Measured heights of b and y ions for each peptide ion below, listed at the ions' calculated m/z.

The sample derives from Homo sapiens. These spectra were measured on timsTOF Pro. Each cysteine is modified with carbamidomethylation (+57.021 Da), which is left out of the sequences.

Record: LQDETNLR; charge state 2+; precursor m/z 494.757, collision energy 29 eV
875.422, 74% y7; 747.363, 100% y6; 632.336, 40% y5; 503.294, 56% y4; 486.219, 41% b4;
357.177, 66% b3; 288.203, 63% y2

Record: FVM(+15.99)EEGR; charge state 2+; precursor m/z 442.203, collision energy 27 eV
736.329, 31% y6; 637.261, 100% y5; 490.226, 28% y4; 394.180, 50% b3; 361.183, 36% y3

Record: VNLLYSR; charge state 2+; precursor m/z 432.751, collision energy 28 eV
765.425, 69% y6; 651.382, 100% y5; 538.298, 50% y4; 425.214, 54% y3; 327.203, 5% b3;
262.151, 15% y2; 214.119, 10% b2

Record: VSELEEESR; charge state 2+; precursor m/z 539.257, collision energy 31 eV
978.437, 63% y8; 891.405, 60% y7; 762.363, 100% y6; 649.279, 38% y5; 520.236, 66% y4;
391.194, 50% y3